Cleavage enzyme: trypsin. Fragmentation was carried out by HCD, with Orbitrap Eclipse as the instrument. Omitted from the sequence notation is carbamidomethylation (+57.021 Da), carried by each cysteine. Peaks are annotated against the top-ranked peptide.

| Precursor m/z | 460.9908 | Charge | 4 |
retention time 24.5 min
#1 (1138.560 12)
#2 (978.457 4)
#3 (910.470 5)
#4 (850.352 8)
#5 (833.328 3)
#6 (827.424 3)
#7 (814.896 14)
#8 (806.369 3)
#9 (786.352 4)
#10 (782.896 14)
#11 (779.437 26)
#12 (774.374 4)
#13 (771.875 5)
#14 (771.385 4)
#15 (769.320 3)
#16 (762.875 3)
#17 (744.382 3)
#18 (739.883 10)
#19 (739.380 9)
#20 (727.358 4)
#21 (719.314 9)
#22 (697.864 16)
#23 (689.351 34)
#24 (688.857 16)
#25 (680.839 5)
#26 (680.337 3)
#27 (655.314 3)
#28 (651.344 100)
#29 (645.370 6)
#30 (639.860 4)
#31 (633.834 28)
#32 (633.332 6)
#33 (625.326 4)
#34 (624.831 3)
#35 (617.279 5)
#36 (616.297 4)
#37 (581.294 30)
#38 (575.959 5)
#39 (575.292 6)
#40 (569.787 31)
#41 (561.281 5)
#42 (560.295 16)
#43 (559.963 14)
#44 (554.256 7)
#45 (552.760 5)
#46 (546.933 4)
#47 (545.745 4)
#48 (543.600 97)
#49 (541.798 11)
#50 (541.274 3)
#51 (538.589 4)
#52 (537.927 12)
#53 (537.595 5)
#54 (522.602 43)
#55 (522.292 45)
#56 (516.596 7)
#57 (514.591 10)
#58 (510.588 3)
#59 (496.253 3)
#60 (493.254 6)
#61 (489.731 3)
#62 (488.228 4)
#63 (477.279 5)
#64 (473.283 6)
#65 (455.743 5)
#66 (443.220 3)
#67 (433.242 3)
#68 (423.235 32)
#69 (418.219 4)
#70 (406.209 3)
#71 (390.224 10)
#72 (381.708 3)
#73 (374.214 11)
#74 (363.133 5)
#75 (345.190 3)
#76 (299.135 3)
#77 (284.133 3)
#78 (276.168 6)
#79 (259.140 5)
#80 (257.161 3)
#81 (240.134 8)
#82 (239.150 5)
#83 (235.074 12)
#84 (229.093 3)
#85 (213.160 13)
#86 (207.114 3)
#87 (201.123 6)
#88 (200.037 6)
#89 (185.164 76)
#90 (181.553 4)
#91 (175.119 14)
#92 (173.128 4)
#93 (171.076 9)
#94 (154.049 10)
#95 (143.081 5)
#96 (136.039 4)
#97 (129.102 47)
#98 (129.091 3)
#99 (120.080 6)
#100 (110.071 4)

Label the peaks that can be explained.
y1 +R (175.12), y2 +T (276.17), y3 +F (423.24), y5 +EV (651.34), y6 +K (779.44), y6^2 (390.22), y7^2 +M (455.74), y9^2 +GN (541.27), y10 +G (1138.56), y10^2 (569.79), y11^2 +K (633.83), y12^2 +Q (697.86), y13^2 +M(+15.99) (771.39), y13^3 (514.59), y14^2 +S (814.90), y14^3 (543.60), y15^3 +I (581.29), b2 +VI (213.16), b14^3 (522.60), y2-NH3 (259.14), y3-NH3 (406.21), y5-H2O (633.33), y6-NH3^2 (381.71), y11-H2O^2 (624.83), y11-NH3^2 (625.33), y12-H2O^2 (688.86), y12-NH3^2 (689.35), y13-CH4SO^2 (739.38), y13-NH3^2 (762.88), y14-CH4SO^2 (782.90), a2 (185.16), int(IS-CO) (173.13), int(IS) (201.12), int(GGN) (229.09), int(SM(+15.99)) (235.07), int(QK) (257.16), int(SM(+15.99)Q) (363.13), immonium F (120.08), y13-CH4SO^2 M+1 (739.88)

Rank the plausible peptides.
{"VISM(+15.99)QKGGNMKEVFTR": "very strong, 99%"}

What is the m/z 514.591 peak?
You are looking at y13^3 at m/z 514.591, which corresponds to the last 13 residues (MQKGGNMKEVFTR), charge 3+.